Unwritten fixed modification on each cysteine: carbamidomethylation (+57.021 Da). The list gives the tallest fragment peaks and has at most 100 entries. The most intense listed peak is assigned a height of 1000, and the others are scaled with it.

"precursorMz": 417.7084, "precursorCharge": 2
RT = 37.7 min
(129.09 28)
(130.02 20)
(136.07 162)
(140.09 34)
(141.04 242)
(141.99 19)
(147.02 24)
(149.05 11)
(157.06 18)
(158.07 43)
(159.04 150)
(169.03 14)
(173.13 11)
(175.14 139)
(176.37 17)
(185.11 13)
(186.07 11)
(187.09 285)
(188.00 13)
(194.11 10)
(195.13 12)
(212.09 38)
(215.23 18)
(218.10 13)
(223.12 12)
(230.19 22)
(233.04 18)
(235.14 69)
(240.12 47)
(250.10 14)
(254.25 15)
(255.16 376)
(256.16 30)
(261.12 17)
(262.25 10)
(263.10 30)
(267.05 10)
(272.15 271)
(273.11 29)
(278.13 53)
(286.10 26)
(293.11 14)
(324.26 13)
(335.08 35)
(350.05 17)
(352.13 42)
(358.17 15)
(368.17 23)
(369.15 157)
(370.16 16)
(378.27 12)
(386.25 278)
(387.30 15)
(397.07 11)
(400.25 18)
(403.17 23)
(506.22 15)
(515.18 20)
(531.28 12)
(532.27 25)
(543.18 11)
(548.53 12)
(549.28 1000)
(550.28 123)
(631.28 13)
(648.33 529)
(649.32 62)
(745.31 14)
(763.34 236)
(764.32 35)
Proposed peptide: ADVYNPR
Match probability: 99%
Next best: none
Modifications: none
Elemental formula: C36H55N11O12
Calculated mass: 833.4032 Da
Mass error: -1.1 ppm
Share of listed intensity explained: 76%
Bond coverage: 6 of 6
Organism: Solanum lycopersicum
Order not fixed by the main ion series: none
Peak labels:
175.14 y1
272.15 y2
386.25 y3
549.28 y4
648.33 y5
763.34 y6
187.09 b2
286.10 b3
158.07 y1-NH3
255.16 y2-NH3
368.17 y3-H2O
369.15 y3-NH3
532.27 y4-NH3
159.04 a2
136.07 immonium Y
370.16 y3-NH3 isotope
387.30 y3 isotope
550.28 y4 isotope
649.32 y5 isotope
764.32 y6 isotope

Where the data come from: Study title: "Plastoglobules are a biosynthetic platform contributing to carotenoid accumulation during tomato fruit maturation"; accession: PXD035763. The sample was obtained from Solanum lycopersicum. The sample: strain: Micro-Tom; material: fruit plastoglobules. Proteins were cut into peptides with trypsin. The measurements were made on Orbitrap Exploris 480. The fragment scans are low resolution (about ±0.5 m/z).